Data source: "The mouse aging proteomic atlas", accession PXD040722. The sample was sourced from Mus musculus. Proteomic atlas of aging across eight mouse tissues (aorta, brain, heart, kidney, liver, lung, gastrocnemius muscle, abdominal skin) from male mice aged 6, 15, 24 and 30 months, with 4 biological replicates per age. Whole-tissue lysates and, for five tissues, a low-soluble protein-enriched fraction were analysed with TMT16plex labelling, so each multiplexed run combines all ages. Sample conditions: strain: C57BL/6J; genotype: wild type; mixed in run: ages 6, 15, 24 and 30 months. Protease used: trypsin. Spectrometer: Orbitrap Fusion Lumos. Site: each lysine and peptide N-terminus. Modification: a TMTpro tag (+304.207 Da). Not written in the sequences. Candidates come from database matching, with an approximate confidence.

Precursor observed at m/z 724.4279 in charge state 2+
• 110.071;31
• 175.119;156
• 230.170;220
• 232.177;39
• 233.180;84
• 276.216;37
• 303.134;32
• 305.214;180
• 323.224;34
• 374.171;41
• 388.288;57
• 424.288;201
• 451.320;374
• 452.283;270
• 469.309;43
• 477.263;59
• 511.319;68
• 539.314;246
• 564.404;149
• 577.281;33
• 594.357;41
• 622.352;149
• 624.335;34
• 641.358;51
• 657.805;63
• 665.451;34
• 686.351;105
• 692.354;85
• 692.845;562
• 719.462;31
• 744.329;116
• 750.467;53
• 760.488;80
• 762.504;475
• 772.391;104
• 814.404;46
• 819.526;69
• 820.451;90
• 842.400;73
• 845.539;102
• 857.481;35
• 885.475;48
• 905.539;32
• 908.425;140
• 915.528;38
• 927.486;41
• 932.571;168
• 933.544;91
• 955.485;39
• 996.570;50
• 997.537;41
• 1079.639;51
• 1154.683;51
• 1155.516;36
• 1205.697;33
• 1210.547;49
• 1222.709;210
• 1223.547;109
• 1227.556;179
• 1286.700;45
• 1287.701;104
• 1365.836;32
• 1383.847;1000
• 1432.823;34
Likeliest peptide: FSM[Oxidation]PTLK
Match confidence: 99%
PTMs: oxidation on M3 | Error: +0.7 ppm | From protein: AHNAK nucleoprotein (Ahnak, E9Q616) | Species: Mus musculus
Matched peaks: 305.214 = cleaved tag | 424.288 = a1 | 451.320 = y1 | 452.283 = b1 | 511.319 = a2 | 539.314 = b2 | 564.404 = y2 | 622.352 = b3-CH4SO | 665.451 = y3 | 686.351 = b3 | 762.504 = y4 | 820.451 = b5-CH4SO | 845.539 = y5-CH4SO | 932.571 = y6-CH4SO | 996.570 = y6 | 997.537 = b6